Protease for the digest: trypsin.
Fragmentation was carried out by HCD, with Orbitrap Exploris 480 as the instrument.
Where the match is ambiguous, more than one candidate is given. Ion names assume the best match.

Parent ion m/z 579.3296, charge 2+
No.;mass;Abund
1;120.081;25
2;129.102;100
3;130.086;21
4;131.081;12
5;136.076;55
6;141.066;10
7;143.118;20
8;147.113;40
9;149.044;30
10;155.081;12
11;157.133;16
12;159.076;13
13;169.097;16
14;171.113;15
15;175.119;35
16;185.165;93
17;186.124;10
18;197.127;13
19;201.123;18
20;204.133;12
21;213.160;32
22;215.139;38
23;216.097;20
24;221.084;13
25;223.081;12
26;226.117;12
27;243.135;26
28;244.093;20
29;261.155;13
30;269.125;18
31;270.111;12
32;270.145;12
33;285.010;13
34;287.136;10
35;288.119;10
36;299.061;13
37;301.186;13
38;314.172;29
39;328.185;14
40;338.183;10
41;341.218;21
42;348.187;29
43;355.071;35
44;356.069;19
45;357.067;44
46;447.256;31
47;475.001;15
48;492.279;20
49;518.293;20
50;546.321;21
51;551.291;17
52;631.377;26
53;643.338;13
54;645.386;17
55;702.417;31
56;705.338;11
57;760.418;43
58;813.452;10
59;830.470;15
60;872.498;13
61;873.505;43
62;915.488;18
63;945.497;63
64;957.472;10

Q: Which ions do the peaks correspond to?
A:
y1 147.113
y5 518.293
y6 631.377
y7 702.417
y8 830.470
y9 945.497
b2 213.160
b3 328.185
y1-H2O 129.102
y1-NH3 130.086
y8-NH3 813.452
a2 185.165

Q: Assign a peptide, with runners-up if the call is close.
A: LVDQALTNGVK
Certainty: very high
Lower-ranked matches: n/a
Apparently also in the isolation window: ASQLDVVVSNK [z=2] - b2 159.076, y2 261.155, b3 287.136, y3 348.187, y4 447.256, y5 546.321, y7 760.418, y8 873.505